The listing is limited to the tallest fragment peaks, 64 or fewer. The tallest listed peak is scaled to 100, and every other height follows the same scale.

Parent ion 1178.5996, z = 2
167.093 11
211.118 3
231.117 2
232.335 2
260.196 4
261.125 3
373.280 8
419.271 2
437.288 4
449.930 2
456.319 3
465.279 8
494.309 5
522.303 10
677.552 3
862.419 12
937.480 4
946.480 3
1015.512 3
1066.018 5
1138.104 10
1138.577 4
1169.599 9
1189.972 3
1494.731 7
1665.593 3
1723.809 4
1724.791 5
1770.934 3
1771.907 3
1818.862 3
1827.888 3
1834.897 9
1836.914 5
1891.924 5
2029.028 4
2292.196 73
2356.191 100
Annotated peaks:
260.196	y2 +IK
373.280	y3 +L
1891.924	y16
946.480	y16++
465.279	b4
937.480	b8
1494.731	b13
1723.809	b15 +ND
862.419	b15++
1836.914	b16 +I
456.319	y4-CH4SO
1818.862	b16-H2O
437.288	a4
1169.599	parent-H2O++
2356.191	parent
Peptide matches:
  IITHPNFNGNTLD(+57.02)NDIM(+15.99)LIK 0.30
  none of these 0.70

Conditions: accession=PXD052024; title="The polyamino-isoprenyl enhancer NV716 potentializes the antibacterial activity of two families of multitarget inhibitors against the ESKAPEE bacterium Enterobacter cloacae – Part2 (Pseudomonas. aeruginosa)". The sample analysed here came from Pseudomonas aeruginosa BWHPSA046. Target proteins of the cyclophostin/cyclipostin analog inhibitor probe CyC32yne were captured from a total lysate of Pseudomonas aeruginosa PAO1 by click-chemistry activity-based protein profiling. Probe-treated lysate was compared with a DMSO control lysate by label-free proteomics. Experimental condition: strain: PAO1; material: total cell lysate; extract: streptavidin enrichment of desthiobiotin-clicked proteins. Digestion was done with trypsin. Measurements were performed with Q Exactive Plus as the instrument. Fragments with a clear isotope pattern were recalculated as singly charged ions.